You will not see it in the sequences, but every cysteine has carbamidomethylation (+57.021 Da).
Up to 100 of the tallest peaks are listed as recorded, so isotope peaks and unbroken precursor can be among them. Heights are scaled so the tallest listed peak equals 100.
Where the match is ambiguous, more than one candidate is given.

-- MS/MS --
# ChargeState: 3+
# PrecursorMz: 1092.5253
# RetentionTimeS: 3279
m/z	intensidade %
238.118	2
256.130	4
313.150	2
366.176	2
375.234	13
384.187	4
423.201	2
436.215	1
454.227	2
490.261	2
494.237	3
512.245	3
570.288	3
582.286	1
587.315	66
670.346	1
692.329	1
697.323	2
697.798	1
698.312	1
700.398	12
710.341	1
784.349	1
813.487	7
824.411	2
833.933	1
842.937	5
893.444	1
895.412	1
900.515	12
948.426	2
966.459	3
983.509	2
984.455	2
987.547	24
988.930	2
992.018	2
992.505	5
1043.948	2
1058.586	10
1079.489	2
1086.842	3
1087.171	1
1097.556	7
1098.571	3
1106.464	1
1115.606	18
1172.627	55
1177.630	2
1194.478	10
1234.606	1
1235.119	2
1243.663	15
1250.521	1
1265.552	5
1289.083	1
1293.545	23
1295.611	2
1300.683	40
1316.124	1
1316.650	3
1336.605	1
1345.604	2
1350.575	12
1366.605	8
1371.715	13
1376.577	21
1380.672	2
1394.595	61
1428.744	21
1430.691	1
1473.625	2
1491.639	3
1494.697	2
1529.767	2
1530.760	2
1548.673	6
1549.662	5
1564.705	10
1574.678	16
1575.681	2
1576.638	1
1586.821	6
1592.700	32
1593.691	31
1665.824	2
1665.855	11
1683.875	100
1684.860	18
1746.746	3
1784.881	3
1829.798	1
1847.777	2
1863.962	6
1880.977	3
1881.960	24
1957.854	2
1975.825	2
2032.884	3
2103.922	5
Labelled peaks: [(375.234, "y3+"), (490.261, "y4+"), (587.315, "y5+"), (700.398, "y6+"), (813.487, "y7+"), (900.515, "y8+"), (987.547, "y9+"), (1058.586, "y10+"), (1115.606, "y11+"), (1172.627, "y12+"), (1243.663, "y13+"), (1300.683, "y14+"), (1371.715, "y15+"), (1428.744, "y16+"), (1529.767, "y17+"), (1586.821, "y18+"), (1683.875, "y19+"), (1784.881, "y20+"), (1881.960, "y21+"), (992.018, "y22++"), (1234.606, "y26++"), (1194.478, "b12+"), (1293.545, "b13+"), (1394.595, "b14+"), (697.798, "b14++"), (1491.639, "b15+"), (1592.700, "b16+"), (1746.746, "b18+"), (2032.884, "b22+"), (2103.922, "b23+"), (1494.697, "b33++"), (570.288, "y5-NH3+"), (1665.855, "y19-H2O+"), (833.933, "y19-NH3++"), (1863.962, "y21-H2O+"), (983.509, "y22-NH3++"), (1376.577, "b14-H2O+"), (1473.625, "b15-H2O+"), (1574.678, "b16-H2O+"), (1829.798, "b19-H2O+"), (1957.854, "b21-H2O+"), (1043.948, "b23-NH3++"), (1336.605, "b30-NH3++"), (1265.552, "a13+"), (1366.605, "a14+"), (1564.705, "a16+"), (1086.842, "prec-NH3+++"), (238.118, "internal-TPG-H2O"), (256.130, "internal-TPG"), (313.150, "internal-PGTG"), (384.187, "internal-PGTGA"), (454.227, "internal-PTPGT"), (1087.171, "prec-NH3+++ iso1"), (1530.760, "y17+ iso1"), (1575.681, "b16-H2O+ iso1"), (1593.691, "b16+ iso1")]
Top candidate: GSGSGGNQYDRDVTPTPGTGAGAGGASSLIPDSIR
Confidence: 0.99
Competing matches: none found
Mass error: +2.8 ppm; Share of listed intensity explained: 85%; Cleavages seen: 23 of 34; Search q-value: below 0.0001; Protein match: Protein YOP1 (SMACR_00728, A0A8S9A0F6); Residues: 208-242; Species: Sordaria macrospora; Observed mass: 3274.554 Da

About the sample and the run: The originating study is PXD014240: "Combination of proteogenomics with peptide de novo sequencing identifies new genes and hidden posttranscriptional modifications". The sample analysed here came from Sordaria macrospora. Conditions of this sample: strain: R19027 (wild type); genotype: wild type; genome: PRJNA391581; material: mycelium; time: 7 days; medium: BMM liquid medium; method: trypsin digestion, pH 8. Protein cleavage by trypsin.